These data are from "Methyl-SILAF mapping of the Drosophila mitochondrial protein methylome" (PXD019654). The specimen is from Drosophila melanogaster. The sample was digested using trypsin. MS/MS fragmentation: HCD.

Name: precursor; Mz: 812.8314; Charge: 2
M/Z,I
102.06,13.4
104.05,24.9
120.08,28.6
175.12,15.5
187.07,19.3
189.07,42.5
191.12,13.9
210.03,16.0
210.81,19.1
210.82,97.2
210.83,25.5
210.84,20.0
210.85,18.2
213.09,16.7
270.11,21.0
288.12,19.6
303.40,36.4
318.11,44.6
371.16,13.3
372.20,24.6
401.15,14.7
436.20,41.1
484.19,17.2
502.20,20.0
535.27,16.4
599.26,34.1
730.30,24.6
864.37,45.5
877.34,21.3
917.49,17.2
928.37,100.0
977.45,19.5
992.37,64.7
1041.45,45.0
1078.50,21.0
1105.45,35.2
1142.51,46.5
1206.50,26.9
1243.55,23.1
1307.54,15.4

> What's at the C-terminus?
Arginine, symbol R.

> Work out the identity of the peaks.
y1+ at 175.12 | y4+ at 436.20 | y5+ at 599.26 | y6+ at 730.30 | y7+ at 877.34 | y8+ at 992.37 | y9+ at 1105.45 | y10+ at 1206.50 | y11+ at 1307.54 | b2+ at 189.07 | b3+ at 318.11 | y4-CH4SO+ at 372.20 | y5-CH4SO+ at 535.27 | y8-CH4SO+ at 928.37 | y9-CH4SO+ at 1041.45 | y10-CH4SO+ at 1142.51 | y11-CH4SO+ at 1243.55 | b4-H2O+ at 401.15 | b5-H2O+ at 502.20 | int GET-H2O at 270.11 | int GET at 288.12 | imm(E) at 102.06 | imm(M) at 104.05

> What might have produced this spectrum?
MGETTIDM[Oxidation]MYGGM[Oxidation]R
Confidence: 0.95